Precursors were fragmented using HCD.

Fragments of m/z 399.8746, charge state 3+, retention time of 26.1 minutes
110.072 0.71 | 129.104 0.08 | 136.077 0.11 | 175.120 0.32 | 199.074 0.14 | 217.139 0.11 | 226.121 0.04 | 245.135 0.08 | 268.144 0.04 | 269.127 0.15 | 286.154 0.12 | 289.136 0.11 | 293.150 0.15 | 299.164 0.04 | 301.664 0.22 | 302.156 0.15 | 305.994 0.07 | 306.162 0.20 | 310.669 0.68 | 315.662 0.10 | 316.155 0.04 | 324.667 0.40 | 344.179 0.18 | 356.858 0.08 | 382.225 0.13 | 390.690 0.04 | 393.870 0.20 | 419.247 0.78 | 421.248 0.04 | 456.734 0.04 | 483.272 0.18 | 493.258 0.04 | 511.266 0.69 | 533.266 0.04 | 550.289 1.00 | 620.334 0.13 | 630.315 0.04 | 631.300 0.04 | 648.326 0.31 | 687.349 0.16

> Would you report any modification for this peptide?
None to report.

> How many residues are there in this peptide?
Residues: 9.

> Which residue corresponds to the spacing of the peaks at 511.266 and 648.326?
They sit 137.060 apart, and that matches histidine (H) (residue mass 137.059).

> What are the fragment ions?
175.120: y1 +R | 306.162: y2 +M | 419.247: y3 +L | 550.289: y4 +M | 687.349: y5 +H | 344.179: y5++ | 456.734: y7++ +PQ | 356.858: y8+++ +R | 286.154: b2 +ER | 511.266: b4 +PQ | 648.326: b5 +H | 324.667: b5++ | 289.136: y2-NH3 | 533.266: y4-NH3 | 268.144: b2-H2O | 269.127: b2-NH3 | 493.258: b4-H2O | 630.315: b5-H2O | 631.300: b5-NH3 | 315.662: b5-H2O++ | 316.155: b5-NH3++ | 483.272: a4 | 620.334: a5 | 393.870: precursor-H2O+++ | 217.139: internal-ML-CO | 226.121: internal-PQ | 245.135: internal-ML | 382.225: internal-RPQ | 110.072: Imm-H

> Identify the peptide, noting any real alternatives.
ERPQHMLMR, confident, 99%